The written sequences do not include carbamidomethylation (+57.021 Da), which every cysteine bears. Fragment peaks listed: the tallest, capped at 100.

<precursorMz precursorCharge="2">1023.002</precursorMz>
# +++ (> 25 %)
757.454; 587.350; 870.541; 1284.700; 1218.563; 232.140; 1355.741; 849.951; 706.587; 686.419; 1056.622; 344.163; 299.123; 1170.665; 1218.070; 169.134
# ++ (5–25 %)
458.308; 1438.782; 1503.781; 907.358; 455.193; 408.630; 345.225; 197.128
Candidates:
#1 GCEPVM[Oxidation]ANNWLAVELLGR, probability 99%
Mods: oxidation on M6; Chemical formula: C88H141N25O27S2; Monoisotopic mass: 2043.9870 Da; Matched intensity: 76%; Bond coverage: 12 of 17; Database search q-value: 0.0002; From protein: Aspartyl/glutamyl-tRNA(Asn/Gln) amidotransferase subunit B (gatB, B9LA32); Position in protein: 335-352; Neutral mass: 2043.989 Da
Peaks accounted for:
169.13	internal-PV-CO
197.13	internal-PV
232.14	y(2)
344.16	internal-PVM[Oxidation]
345.23	y(3)
458.31	y(4)
587.35	y(5)
686.42	y(6)
757.45	y(7)
849.95	y(15) 2+
870.54	y(8)
1056.62	y(9)
1170.67	y(10)
1284.70	y(11)
1355.74	y(12)
1438.78	y(13)-CH4SO

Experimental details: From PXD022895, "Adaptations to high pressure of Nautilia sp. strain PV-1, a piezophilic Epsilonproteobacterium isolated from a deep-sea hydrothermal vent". Sample source (organism): Nautilia sp. PV-1. Recorded for this sample: strain: PV-1; material: cells; genome: NZ_CP026530. Proteins were proteolysed with trypsin. The measurements were made on Q Exactive HF.